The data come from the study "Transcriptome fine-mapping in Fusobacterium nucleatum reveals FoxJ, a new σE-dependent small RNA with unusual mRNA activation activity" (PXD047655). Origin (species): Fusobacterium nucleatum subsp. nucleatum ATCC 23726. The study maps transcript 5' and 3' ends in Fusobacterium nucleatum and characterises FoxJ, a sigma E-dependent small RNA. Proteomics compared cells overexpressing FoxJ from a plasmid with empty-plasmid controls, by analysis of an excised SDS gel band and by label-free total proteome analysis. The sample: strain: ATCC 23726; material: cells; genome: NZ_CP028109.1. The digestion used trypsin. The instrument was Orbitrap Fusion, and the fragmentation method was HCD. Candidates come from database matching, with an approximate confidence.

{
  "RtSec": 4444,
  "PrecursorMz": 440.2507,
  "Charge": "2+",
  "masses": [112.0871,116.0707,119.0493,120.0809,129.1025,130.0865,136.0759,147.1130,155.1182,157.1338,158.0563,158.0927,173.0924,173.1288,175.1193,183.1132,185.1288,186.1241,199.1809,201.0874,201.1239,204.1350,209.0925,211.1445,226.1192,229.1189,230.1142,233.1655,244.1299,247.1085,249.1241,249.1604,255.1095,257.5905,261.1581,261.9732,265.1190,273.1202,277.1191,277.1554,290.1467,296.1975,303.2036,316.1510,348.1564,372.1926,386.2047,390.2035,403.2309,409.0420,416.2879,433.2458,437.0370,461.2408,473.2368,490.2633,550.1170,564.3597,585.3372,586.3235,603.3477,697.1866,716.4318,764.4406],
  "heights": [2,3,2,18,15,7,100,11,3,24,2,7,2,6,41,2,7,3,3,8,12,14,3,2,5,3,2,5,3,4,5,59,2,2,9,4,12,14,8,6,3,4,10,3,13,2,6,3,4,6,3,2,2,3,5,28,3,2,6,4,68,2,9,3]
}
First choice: YILSLDR
Match confidence: confident, 99%
Modified residues: none; Formula: C40H66N10O12; Mass error: +0.8 ppm; Cleavages seen: 6 of 6; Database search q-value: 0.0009; From protein: ATPase (HMPREF0397_1698, D5RER3); Protein positions: 201-207; Organism: Fusobacterium nucleatum; Order not fixed by the main ion series: none
Peak annotations:
112.0871	imm R-NH3
136.0759	imm Y
158.0927	y1-NH3
173.1288	int LS-CO
175.1193	y1
183.1132	int LS-H2O
201.1239	int LS
229.1189	int LD
249.1604	a2
273.1202	y2-NH3
277.1554	b2
290.1467	y2
316.1510	int SLD
386.2047	y3-NH3
403.2309	y3
473.2368	y4-NH3
490.2633	y4
585.3372	y5-H2O
586.3235	y5-NH3
603.3477	y5
716.4318	y6